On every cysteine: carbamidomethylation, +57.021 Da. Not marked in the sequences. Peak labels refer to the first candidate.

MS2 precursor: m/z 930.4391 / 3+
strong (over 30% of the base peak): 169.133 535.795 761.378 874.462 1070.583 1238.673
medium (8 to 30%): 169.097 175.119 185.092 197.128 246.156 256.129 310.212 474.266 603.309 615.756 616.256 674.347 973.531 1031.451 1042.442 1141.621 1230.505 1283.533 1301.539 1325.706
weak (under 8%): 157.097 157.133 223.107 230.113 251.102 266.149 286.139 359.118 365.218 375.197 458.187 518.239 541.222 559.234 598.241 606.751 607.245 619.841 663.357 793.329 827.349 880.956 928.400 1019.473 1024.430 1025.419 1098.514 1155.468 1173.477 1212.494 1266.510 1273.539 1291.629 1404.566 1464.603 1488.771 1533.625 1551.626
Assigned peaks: 175.119 (y1 +R) | 246.156 (y2 +A) | 375.197 (y3 +E) | 474.266 (y4 +V) | 603.309 (y5 +E) | 674.347 (y6 +A) | 761.378 (y7 +S) | 874.462 (y8 +L) | 973.531 (y9 +V) | 1070.583 (y10 +P) | 535.795 (y10 2+) | 1141.621 (y11 +A) | 1238.673 (y12 +P) | 619.841 (y12 2+) | 1325.706 (y13 +S) | 663.357 (y13 2+) | 1488.771 (y14 +Y) | 157.097 (b2 +VG) | 286.139 (b3 +E) | 458.187 (b5 +GD) | 559.234 (b6 +T) | 616.256 (b7 +G) | 827.349 (b9 +PN) | 928.400 (b10 +T) | 1042.442 (b12 +GG) | 1173.477 (b13 +M) | 1230.505 (b14 +G) | 1301.539 (b15 +A) | 1464.603 (b16 +Y) | 1551.626 (b17 +S) | 541.222 (b6-H2O) | 598.241 (b7-H2O) | 1024.430 (b12-H2O) | 1025.419 (b12-NH3) | 1155.468 (b13-H2O) | 1212.494 (b14-H2O) | 1283.533 (b15-H2O) | 1533.625 (b17-H2O) | 1273.539 (a15) | 169.097 (int PA) | 169.133 (int PV-CO) | 185.092 (int SP) | 197.128 (int PV) | 223.107 (int YS-CO) | 251.102 (int YS) | 256.129 (int TGP) | 266.149 (int PAP) | 310.212 (int PVL) | 359.118 (int GEGD) | 365.218 (int PAPV)
Hits:
- VGEGDTGPNTGGMGAYSPAPVLSAEVEAR, probability 99%
Formula: C117H185N33O44S; Theoretical neutral mass: 2788.2974 Da; Share of listed intensity explained: 91%; Bond coverage: 24 of 28; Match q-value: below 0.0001; Protein: Phosphoribosylamine--glycine ligase (purD, Q5LTR8); Position in protein: 215-243; Organism: Ruegeria pomeroyi

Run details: The study's record names Alteromonas macleodii and Ruegeria pomeroyi DSS-3. Sample details: strain: DSS-3; material: cells; medium: glucose + acetate. The sample was digested using trypsin. Run on Orbitrap Fusion.